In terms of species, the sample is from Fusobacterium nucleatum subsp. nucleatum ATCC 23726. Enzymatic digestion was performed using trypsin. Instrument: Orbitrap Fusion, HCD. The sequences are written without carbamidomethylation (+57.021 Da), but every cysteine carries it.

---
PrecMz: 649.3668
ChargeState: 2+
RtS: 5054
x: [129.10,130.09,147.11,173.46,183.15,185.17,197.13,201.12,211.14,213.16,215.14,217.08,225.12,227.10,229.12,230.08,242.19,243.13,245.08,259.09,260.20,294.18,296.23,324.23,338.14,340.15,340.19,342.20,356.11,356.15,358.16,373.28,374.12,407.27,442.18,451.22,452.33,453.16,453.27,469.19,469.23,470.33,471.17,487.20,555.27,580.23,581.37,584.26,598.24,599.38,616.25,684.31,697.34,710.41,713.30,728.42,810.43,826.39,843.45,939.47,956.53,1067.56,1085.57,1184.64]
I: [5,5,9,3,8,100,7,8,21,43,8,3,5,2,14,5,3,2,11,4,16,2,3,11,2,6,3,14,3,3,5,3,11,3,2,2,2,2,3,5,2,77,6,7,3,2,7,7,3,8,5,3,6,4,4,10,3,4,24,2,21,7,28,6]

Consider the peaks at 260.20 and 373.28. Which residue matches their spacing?
Gap of 113.08 observed, consistent with residue mass 113.08 for leucine or isoleucine (L/I).

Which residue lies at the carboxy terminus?
Lysine, symbol K.

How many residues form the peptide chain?
Length: 11 residues.

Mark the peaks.
mz,ion
129.10,y1-H2O
130.09,y1-NH3
147.11,y1
183.15,internal PL-CO
185.17,a2
201.12,internal VE-CO
211.14,internal PL
213.16,b2
215.14,internal EL-CO
217.08,internal DE-CO
225.12,internal EL-H2O
227.10,internal EP
229.12,internal VE
242.19,y2-H2O
243.13,internal EL
245.08,internal DE
259.09,internal EE
260.20,y2
324.23,internal PLI
338.14,internal EEP-H2O
340.15,internal ELD-H2O
340.19,internal EPL
342.20,b3
356.11,internal DEE-H2O
356.15,internal EEP
358.16,internal ELD
373.28,y3
374.12,internal DEE
452.33,y4-H2O
453.27,internal EPLI
469.23,internal EEPL
470.33,y4
471.17,internal DEEP
487.20,internal ELDE
581.37,y5-H2O
599.38,y5
710.41,y6-H2O
728.42,y6
843.45,y7
956.53,y8
1067.56,y9-H2O
1085.57,y9
1184.64,y10

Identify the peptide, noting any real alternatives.
IVELDEEPLIK (prob. 0.99)

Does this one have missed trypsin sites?
No.

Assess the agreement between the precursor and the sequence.
Error in ppm: +1.0 (calculated m/z 649.3661).